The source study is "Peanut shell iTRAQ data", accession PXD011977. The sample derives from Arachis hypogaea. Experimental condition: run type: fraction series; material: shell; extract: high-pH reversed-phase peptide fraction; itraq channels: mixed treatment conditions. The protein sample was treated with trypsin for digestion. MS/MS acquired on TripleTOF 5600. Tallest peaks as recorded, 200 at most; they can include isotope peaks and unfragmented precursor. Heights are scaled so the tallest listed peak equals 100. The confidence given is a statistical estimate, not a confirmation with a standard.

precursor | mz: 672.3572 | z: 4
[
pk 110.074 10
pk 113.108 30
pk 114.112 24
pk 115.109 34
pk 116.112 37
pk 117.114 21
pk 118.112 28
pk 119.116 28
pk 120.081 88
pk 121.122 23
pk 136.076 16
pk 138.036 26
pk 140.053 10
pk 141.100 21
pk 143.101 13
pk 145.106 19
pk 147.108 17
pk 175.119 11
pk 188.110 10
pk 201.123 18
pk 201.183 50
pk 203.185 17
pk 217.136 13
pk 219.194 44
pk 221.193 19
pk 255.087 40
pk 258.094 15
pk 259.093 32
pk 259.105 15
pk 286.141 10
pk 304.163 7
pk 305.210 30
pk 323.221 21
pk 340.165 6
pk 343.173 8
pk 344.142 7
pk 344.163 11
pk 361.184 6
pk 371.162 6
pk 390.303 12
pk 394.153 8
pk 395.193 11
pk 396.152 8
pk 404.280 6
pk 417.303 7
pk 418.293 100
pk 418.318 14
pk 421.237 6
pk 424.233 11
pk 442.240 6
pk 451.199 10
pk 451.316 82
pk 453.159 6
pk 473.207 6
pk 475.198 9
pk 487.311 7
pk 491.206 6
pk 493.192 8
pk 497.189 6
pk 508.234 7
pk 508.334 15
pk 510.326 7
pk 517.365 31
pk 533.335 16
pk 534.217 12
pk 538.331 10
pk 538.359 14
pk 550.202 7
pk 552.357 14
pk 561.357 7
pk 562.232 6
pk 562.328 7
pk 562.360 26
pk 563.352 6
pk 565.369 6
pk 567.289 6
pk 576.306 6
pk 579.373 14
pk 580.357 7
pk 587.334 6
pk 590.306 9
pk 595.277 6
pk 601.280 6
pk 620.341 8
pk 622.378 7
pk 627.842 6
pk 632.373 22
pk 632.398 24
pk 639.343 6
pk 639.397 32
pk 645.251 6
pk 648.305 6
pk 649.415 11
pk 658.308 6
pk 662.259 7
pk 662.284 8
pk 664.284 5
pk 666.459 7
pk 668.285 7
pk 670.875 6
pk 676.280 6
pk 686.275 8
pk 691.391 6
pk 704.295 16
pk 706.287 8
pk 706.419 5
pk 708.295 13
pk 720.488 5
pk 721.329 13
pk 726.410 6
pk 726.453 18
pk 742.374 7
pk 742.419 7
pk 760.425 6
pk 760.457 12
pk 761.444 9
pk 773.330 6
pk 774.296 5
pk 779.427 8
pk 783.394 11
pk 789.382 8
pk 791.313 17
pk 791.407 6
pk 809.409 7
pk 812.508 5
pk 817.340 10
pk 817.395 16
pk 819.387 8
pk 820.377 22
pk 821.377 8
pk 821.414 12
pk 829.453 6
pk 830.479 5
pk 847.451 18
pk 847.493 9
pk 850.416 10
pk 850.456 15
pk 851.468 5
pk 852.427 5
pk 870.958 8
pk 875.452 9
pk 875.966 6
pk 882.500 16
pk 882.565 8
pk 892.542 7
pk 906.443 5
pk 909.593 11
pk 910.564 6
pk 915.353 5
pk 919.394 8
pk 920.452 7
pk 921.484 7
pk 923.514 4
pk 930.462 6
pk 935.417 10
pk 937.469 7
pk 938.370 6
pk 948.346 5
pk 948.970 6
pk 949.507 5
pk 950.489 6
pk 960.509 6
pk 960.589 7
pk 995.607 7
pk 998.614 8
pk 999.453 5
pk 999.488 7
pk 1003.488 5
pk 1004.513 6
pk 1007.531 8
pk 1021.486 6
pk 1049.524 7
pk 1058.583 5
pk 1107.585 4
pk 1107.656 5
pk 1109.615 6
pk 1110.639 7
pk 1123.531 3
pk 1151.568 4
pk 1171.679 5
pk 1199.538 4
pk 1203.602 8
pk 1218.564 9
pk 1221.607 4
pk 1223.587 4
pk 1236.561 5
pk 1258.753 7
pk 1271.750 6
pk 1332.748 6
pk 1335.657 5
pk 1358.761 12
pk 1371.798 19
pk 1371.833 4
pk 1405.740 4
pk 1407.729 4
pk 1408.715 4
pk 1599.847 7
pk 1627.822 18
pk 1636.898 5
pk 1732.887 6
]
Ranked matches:
1. [+304.2054]-IVDQC[+57.0215]SNGGLDLDIGVFQK[+304.2054]: 99%
Mods: an iTRAQ 8-plex tag on the N-terminus, carbamidomethylation on C5 and an iTRAQ 8-plex tag on K19
Elemental formula: C103[13C]14H192N30[15N]2O37S
Calculated mass: 2685.4257 Da
Precursor mass error: -9.7 ppm
Backbone bonds with an ion: 10 of 18
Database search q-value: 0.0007
Measured neutral mass: 2685.400 Da
Order taken from the database: C5-S6, N7-L12, I14-V16
Annotated peaks:
m/z 451.316: y1
m/z 579.373: y2
m/z 726.453: y3
m/z 995.607: y6
m/z 1110.639: y7
m/z 418.293: b1
m/z 517.365: b2
m/z 632.398: b3
m/z 760.457: b4
m/z 1007.531: b6
m/z 562.360: y2-NH3
m/z 1218.564: b9-NH3
m/z 390.303: a1
m/z 259.105: internal SNG
m/z 286.141: internal GLD
m/z 304.163: internal GVF
m/z 113.108: reporter
m/z 114.112: reporter
m/z 115.109: reporter
m/z 116.112: reporter
m/z 117.114: reporter
m/z 118.112: reporter
m/z 119.116: reporter
m/z 121.122: reporter